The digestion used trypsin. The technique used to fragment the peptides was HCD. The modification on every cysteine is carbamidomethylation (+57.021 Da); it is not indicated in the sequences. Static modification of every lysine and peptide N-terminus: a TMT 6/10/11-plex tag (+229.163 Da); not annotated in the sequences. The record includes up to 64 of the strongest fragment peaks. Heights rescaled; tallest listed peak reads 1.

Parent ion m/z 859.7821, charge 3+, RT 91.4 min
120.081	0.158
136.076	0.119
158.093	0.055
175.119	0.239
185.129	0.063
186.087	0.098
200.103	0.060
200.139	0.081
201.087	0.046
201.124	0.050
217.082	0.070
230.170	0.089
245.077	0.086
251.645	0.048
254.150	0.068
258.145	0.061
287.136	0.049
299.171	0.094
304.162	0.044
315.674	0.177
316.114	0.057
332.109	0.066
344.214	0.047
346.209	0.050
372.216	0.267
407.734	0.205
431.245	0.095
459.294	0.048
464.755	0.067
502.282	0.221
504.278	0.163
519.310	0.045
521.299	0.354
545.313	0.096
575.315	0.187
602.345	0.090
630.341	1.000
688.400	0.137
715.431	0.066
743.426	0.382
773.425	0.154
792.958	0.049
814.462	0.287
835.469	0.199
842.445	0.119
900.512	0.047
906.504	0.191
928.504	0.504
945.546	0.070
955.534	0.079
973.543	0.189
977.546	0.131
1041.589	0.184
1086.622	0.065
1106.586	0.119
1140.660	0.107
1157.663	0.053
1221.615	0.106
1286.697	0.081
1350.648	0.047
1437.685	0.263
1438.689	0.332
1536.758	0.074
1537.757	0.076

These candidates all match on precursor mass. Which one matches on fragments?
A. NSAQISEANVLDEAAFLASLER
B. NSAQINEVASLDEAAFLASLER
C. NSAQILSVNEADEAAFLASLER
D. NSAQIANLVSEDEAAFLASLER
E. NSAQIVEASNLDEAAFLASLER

Answer D: NSAQIANLVSEDEAAFLASLER.

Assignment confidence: 99%
Labelled peaks: 120.081 Imm-F; 158.093 y1-NH3; 175.119 y1; 185.129 internal-IA; 186.087 internal-AN; 200.103 internal-AQ; 201.087 internal-EA; 201.124 internal-SL; 217.082 internal-SE; 230.170 tag ion; 245.077 internal-ED; 287.136 y2-NH3; 299.171 internal-IAN; 304.162 y2; 316.114 internal-DEA; 332.109 internal-SED; 344.214 b1; 431.245 b2; 502.282 b3; 504.278 y4; 575.315 y5; 602.345 a4; 630.341 b4; 688.400 y6; 715.431 a5; 743.426 b5; 814.462 b6; 835.469 y7; 900.512 a7; 906.504 y8; 928.504 b7; 977.546 y9; 1041.589 b8; 1106.586 y10; 1140.660 b9; 1221.615 y11; 1350.648 y12; 1437.685 y13; 1438.689 y13 isotope; 1536.758 y14; 1537.757 y14 isotope